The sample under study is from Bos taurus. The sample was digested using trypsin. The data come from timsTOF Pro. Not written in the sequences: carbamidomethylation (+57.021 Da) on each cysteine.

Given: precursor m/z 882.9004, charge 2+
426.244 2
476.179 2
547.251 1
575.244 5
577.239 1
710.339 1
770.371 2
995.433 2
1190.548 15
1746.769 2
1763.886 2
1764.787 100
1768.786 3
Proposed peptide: MTDQVPGHESQEPGPR (90%)
Mods: none
Molecular formula: C72H113N23O27S
Theoretical neutral mass: 1763.7897 Da
Share of listed intensity explained: 93%
Cleavages seen: 5 of 15
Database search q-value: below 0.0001
Protein's organism: Bos taurus
Stretches of unproven order: M1-Q4, G7-E9, S10-E12, P13-R16
Peak annotations:
1764.787: p
1190.548: y11
575.244: b5
770.371: y7
426.244: y4
476.179: b4
995.433: b9
547.251: y10++